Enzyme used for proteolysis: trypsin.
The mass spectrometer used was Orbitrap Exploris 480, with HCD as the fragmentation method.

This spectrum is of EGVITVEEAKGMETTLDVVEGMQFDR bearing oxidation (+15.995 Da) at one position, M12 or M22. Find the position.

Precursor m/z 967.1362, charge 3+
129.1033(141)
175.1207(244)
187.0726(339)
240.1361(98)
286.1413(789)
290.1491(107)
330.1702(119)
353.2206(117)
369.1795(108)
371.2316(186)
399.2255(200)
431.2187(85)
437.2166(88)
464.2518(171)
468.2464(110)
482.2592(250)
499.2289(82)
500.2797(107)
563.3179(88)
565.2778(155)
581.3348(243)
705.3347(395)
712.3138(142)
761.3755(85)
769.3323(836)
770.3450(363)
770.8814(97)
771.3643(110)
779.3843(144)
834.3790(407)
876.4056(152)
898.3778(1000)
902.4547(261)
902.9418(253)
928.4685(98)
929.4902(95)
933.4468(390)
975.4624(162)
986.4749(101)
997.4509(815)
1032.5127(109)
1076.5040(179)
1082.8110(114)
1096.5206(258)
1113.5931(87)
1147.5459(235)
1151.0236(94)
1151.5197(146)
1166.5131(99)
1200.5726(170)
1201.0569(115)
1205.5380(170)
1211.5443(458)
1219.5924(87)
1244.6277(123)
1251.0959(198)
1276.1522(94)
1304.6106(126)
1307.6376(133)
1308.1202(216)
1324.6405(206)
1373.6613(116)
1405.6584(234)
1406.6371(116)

The position is M22, as in EGVITVEEAKGMETTLDVVEGM[+15.9949]QFDR. Checked against y6 at 769.3323, y7 at 898.3778 and y8 at 997.4509: M22 fits, no fit for M12.

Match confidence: near certain
Ion assignments: 175.1207 y1, 187.0726 b2, 286.1413 b3, 290.1491 y2, 330.1702 internal TVE, 371.2316 a4, 399.2255 b4, 431.2187 internal TTLD, 437.2166 y3, 482.2592 b5-18, 499.2289 y8^2, 500.2797 b5, 565.2778 y4, 581.3348 b6-18, 705.3347 y6-64, 712.3138 y5, 769.3323 y6, 779.3843 b15-18^2, 834.3790 y7-64, 898.3778 y7, 902.4547 b17^2, 928.4685 b9, 933.4468 y8-64, 986.4749 y17^2, 997.4509 y8, 1096.5206 y9, 1113.5931 b11, 1147.5459 y10-64, 1151.0236 y20^2, 1151.5197 y20^2 isotope, 1200.5726 y21^2, 1211.5443 y10, 1244.6277 b12, 1251.0959 y22^2, 1307.6376 y23^2, 1324.6405 y11, 1373.6613 b13